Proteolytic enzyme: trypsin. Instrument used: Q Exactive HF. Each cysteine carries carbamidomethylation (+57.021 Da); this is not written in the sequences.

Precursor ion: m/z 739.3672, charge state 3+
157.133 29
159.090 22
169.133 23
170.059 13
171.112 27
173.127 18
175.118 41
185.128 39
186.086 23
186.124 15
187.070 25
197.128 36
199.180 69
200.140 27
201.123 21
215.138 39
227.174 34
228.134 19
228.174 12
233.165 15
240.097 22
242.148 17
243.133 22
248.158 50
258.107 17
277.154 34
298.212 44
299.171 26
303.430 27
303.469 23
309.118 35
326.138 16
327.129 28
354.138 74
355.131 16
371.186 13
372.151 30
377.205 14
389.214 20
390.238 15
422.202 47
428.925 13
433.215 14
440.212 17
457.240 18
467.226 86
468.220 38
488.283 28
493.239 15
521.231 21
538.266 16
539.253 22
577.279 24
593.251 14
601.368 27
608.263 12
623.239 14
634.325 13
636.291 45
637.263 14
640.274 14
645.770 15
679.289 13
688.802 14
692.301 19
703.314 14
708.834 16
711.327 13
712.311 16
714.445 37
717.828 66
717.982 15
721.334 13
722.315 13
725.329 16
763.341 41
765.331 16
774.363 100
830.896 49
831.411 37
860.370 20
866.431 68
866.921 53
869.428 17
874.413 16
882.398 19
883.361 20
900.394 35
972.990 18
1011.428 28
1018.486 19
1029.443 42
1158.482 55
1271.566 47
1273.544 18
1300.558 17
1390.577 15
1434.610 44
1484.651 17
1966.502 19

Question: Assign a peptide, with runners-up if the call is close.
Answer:
1) EGANIAILYLEEHADAEETK, good

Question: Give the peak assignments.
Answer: b2 187.070, b3-H2O 240.097, y2 248.158, b3 258.107, internal IAI 298.212, internal ANI 299.171, b4-H2O 354.138, b4-NH3 355.131, b4 372.151, y3 377.205, internal ILY 390.238, b5-H2O 467.226, b6-H2O 538.266, b6-NH3 539.253, y5 577.279, y11++ 636.291, y6 692.301, y12++ 717.828, y7 763.341, y13++ 774.363, y14++ 830.896, y15++ 866.431, y8-H2O 882.398, y8-NH3 883.361, y8 900.394, y9-H2O 1011.428, y9 1029.443, y10 1158.482, y11 1271.566, y12 1434.610

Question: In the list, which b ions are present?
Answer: b2, b3 and b4.

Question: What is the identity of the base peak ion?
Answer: The peak at m/z 774.363 is the ion y13++, which here means the last 13 residues (LYLEEHADAEETK), charge 2+.

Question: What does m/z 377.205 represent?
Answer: The identity of the m/z 377.205 peak is y3: the last 3 residues (ETK), charge 1+.

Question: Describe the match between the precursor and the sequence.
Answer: Theory gives m/z 739.3621; the error is then +6.9 ppm.